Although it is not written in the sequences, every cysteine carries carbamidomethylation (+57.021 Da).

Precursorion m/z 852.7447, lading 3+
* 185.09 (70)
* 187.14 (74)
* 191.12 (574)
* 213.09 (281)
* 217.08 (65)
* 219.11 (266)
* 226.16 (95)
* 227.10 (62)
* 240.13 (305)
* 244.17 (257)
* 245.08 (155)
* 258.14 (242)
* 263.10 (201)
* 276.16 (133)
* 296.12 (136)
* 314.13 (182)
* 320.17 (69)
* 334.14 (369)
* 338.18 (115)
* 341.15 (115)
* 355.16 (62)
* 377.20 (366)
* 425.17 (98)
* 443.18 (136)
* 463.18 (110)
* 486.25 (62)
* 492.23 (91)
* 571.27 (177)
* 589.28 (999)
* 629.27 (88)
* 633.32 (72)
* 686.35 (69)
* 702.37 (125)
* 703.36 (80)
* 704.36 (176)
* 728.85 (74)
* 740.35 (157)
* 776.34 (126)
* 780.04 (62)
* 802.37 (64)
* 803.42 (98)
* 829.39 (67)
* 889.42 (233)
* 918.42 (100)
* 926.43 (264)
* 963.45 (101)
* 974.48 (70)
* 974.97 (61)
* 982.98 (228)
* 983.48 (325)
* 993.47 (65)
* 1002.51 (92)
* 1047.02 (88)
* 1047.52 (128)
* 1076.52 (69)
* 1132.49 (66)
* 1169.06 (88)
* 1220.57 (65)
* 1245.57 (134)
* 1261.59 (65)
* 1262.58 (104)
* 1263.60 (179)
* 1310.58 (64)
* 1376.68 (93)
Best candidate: none found

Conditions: Biological source: Bos taurus. Conditions of this sample: material: commercial serum albumin preparation; commercial source: VWR; extract: reduced, carbamidomethylated, trypsin digest. Digest: trypsin. Acquired on Q Exactive with HCD.